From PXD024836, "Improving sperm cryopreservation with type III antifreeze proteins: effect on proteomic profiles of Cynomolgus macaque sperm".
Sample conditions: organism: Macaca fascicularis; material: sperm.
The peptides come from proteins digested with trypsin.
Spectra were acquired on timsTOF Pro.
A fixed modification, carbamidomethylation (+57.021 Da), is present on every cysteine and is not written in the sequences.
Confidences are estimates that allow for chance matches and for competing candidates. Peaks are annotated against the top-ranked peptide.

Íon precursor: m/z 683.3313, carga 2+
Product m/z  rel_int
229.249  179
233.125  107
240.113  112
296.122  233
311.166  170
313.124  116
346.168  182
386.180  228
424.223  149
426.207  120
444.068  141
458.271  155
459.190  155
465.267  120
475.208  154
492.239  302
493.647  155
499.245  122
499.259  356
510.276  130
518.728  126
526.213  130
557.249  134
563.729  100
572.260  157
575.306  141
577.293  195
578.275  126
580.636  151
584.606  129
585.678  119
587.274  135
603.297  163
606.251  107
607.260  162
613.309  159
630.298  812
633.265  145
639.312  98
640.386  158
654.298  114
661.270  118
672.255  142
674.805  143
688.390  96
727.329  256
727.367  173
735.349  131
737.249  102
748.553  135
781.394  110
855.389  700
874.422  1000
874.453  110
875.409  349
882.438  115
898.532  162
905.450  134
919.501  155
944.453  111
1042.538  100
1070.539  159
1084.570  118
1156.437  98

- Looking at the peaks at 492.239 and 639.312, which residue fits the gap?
  gap=147.073; residue=phenylalanine (F); residue mass=147.068

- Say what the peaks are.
  296.122,y(2)
386.180,b(3)
475.208,y(4)-NH3
492.239,y(4)
499.259,b(4)
630.298,b(5)
639.312,y(5)
727.367,b(6)
874.422,b(7)
1070.539,b(9)

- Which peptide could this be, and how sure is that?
  THFLMPFPVNY (firm, 99%)

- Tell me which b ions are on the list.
  b3, b4, b5, b6, b7 and b9.

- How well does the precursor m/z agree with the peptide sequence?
  Compared with the calculated m/z (683.3366), the error amounts to -7.8 ppm.

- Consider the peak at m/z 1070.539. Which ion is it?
  The signal at m/z 1070.539 corresponds to b(9), namely the first 9 residues (THFLMPFPV), charge 1+.